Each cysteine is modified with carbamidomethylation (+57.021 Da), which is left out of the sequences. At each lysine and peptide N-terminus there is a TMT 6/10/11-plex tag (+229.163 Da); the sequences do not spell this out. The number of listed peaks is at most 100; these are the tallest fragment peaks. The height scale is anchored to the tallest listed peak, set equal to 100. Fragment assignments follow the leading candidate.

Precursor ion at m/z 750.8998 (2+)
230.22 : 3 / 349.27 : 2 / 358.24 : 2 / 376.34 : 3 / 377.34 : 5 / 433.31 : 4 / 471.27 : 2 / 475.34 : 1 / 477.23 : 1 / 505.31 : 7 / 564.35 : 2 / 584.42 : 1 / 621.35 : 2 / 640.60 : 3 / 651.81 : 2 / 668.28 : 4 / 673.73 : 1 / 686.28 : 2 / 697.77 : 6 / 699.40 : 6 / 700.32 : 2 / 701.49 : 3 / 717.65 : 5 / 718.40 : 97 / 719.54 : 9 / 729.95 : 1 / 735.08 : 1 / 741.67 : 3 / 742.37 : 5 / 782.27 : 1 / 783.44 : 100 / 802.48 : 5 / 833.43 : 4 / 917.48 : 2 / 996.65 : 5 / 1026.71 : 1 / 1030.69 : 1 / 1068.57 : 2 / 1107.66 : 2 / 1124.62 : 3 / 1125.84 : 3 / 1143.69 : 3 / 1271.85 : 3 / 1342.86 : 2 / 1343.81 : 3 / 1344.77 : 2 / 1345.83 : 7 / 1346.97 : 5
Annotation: a1 349.27 | y1 376.34 | b1 377.34 | y2 433.31 | b2 505.31 | y3 564.35 | b3 668.28 | y5-NH3 701.49 | y5 718.40 | y5 M+1 719.54 | b4 783.44 | y6 833.43 | y7 996.65 | b7 1068.57 | y8 1124.62
Best match: FQYDPGMGK - firm
Modified residues: only the fixed ones
Elemental formula: C63[13C]8H107N13[15N]2O18S
Calculated monoisotopic mass: 1499.7848 Da
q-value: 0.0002
Protein: E3 ubiquitin-protein ligase (PAPYR_5673, A0ABQ8UGX6)
Position in protein: 984-992
Order not fixed by the main ion series: P5-G6

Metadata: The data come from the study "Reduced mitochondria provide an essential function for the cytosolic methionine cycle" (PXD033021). Sampled organism(s): Paratrimastix pyriformis. Conditions of this sample: material: cells; tmt channels: differential centrifugation subcellular fractions (LOPIT). Proteins were proteolysed with trypsin. The spectra come from Orbitrap Fusion, and fragmentation was by CID. Low-resolution MS/MS; allow 0.5 m/z on fragment masses.